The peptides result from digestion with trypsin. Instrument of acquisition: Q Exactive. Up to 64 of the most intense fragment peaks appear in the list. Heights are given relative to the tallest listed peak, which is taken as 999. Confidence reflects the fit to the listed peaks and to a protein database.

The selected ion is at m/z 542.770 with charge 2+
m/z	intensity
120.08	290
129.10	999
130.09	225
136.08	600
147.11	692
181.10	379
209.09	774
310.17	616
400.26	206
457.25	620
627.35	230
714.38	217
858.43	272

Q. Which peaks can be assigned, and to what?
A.
ion	m/z
y1 +K	147.11
y2 +Y	310.17
y3 +F	457.25
y5 +GI	627.35
y6 +S	714.38
y8 +SG	858.43
y1-H2O	129.10
y1-NH3	130.09
b2-H2O	209.09
imm. F	120.08
imm. Y	136.08

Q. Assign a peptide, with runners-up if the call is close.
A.
1. EPSGSGIFYK - 0.99

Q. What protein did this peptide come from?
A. Allergen Asp f 4 (AFUA_2G03830, O60024, Aspergillus fumigatus), residues 126 to 135.

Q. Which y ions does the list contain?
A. y1, y2, y3, y5, y6 and y8.

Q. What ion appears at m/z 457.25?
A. Ion: y3. m/z: 457.25. Corresponds to the last 3 residues (FYK), charge 1+.